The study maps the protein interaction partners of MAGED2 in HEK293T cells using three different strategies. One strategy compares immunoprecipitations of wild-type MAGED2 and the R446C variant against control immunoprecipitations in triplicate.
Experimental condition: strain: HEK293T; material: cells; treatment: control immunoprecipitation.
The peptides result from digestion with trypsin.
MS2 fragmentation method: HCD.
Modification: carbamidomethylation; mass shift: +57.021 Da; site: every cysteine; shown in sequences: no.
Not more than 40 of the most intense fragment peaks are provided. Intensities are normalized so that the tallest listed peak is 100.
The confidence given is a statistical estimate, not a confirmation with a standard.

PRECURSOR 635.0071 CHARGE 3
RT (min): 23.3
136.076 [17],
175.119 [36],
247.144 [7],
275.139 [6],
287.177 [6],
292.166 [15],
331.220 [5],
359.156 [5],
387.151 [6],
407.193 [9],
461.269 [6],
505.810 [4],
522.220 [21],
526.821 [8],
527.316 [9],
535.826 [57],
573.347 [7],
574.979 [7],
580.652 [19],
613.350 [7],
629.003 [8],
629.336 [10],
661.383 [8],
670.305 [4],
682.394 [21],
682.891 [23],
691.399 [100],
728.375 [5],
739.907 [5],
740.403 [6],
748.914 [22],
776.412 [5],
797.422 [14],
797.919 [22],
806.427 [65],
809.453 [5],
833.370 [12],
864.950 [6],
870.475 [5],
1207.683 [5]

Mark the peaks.
y1 +R (175.119) | y2 +R (331.220) | y4 +IE (573.347) | y4(2+) (287.177) | y8(2+) (535.826) | y11(2+) +PVD (691.399) | y12(2+) +D (748.914) | y13(2+) +D (806.427) | y14(2+) +K (870.475) | y14(3+) (580.652) | b2 +YK (292.166) | b3 +D (407.193) | b4 +D (522.220) | b7 +PVD (833.370) | b14(2+) (864.950) | y8-H2O(2+) (526.821) | y8-NH3(2+) (527.316) | y11-H2O(2+) (682.394) | y11-NH3(2+) (682.891) | y12-H2O(2+) (739.907) | y12-NH3(2+) (740.403) | y13-H2O(2+) (797.422) | y13-NH3(2+) (797.919) | b2-NH3 (275.139) | precursor-H2O(3+) (629.003) | precursor-NH3(3+) (629.336) | internal KDD (359.156) | imm Y (136.076)

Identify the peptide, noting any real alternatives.
YKDDPVDLRLDIERR
Match confidence: 99%